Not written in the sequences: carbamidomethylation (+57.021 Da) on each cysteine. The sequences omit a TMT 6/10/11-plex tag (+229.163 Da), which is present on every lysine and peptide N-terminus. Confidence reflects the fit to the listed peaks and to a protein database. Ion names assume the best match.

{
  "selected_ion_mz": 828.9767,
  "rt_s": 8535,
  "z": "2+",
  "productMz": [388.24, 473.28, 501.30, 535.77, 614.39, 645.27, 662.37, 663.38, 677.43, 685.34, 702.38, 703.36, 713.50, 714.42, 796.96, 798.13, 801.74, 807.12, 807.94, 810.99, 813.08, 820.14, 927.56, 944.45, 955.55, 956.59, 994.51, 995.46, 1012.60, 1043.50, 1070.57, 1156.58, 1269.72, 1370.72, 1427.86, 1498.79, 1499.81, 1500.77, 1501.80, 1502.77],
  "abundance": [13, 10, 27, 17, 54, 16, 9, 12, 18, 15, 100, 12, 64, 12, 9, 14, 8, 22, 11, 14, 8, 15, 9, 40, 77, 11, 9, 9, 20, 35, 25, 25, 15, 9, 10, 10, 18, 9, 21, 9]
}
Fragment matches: 702.38: y7 | 955.55: b7 | 713.50: b5 | 614.39: b4 | 944.45: y9 | 1043.50: y10 | 501.30: b3 | 1156.58: y11 | 1012.60: b8 | 645.27: y6 | 820.14: precursor-H2O^2 | 685.34: y7-NH3 | 1269.72: y12 | 388.24: b2 | 703.36: y7 13C | 714.42: b5 13C | 956.59: b7 13C | 473.28: a3 | 994.51: b8-H2O | 1370.72: y13
Interpretation: GTLLVLEGPGTSQR
Probability: 99%
Alternative assignments: none found
Elemental formula: C69[13C]4H126N19[15N]O23
Calculated monoisotopic mass: 1655.9409 Da
Cleavages seen: 7 of 13
Protein match: Thrombospondin-2 (Thbs2, Q03350)
Taxon: Mus musculus
Measured neutral mass: 1655.939 Da
Order not fixed by the main ion series: L6-E7, P9-R14

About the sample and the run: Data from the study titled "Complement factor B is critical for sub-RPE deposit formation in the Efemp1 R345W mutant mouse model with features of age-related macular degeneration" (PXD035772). In terms of species, the sample is from Mus musculus. enzyme=trypsin. The measurements used Orbitrap Fusion Lumos as the mass spectrometer and CID for fragmentation. Low-resolution MS/MS; allow 0.5 m/z on fragment masses.